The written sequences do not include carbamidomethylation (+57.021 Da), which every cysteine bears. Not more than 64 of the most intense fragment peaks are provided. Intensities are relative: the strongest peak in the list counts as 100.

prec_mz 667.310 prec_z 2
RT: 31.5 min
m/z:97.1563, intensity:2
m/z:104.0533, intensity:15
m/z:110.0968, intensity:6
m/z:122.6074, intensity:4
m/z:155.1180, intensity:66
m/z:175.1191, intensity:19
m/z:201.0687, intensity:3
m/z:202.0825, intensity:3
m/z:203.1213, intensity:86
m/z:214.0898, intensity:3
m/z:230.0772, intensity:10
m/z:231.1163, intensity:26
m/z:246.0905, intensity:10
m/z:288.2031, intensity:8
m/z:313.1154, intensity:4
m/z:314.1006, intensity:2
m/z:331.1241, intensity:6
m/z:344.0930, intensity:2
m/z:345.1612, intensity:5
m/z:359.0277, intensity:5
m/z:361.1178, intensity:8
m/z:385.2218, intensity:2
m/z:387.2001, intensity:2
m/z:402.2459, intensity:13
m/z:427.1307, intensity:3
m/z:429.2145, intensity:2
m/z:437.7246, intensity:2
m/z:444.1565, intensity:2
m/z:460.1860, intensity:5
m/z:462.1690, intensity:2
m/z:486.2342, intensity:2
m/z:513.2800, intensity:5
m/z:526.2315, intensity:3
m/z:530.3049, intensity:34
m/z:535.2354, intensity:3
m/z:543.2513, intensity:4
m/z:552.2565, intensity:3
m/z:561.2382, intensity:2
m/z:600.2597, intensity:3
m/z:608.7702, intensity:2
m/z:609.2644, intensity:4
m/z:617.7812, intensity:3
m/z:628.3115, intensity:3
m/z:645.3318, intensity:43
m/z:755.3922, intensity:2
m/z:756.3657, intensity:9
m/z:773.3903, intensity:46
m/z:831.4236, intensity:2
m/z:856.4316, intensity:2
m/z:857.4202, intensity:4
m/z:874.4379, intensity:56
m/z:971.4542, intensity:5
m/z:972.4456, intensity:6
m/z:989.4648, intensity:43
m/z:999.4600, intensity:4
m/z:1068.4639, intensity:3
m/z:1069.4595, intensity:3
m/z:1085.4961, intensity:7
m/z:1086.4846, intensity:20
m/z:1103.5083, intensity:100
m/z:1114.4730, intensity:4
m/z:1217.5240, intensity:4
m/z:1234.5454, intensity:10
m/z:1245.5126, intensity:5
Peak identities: {"175.1191": "y1+", "288.2031": "y2+", "402.2459": "y3+", "530.3049": "y4+", "645.3318": "y5+", "773.3903": "y6+", "387.2001": "y6++", "874.4379": "y7+", "437.7246": "y7++", "989.4648": "y8+", "1103.5083": "y9+", "552.2565": "y9++", "1234.5454": "y10+", "617.7812": "y10++", "231.1163": "b2+", "345.1612": "b3+", "460.1860": "b4+", "561.2382": "b5+", "385.2218": "y3-NH3+", "513.2800": "y4-NH3+", "628.3115": "y5-NH3+", "756.3657": "y6-NH3+", "856.4316": "y7-H2O+", "971.4542": "y8-H2O+", "972.4456": "y8-NH3+", "486.2342": "y8-H2O++", "1085.4961": "y9-H2O+", "1086.4846": "y9-NH3+", "543.2513": "y9-H2O++", "1217.5240": "y10-NH3+", "608.7702": "y10-H2O++", "609.2644": "y10-NH3++", "203.1213": "a2+", "202.0825": "int(ND-CO)", "230.0772": "int(ND)", "246.0905": "int(MN)", "313.1154": "int(NDT-H2O)", "331.1241": "int(NDT)", "361.1178": "int(MND)", "462.1690": "int(MNDT)", "104.0533": "M immonium"}
Candidate: VMNDTQDQNIR, high
PTMs: none
Bond coverage: 10 of 10
Taxon: Segatella baroniae
Precursor neutral mass: 1332.605 Da
Stretches of unproven order: none

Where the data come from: The sample was prepared from Segatella baroniae B14. Recorded for this sample: strain: B14; material: cells; medium: M2-B. Proteolysis was carried out with trypsin. Run on Q Exactive HF, fragmented with HCD.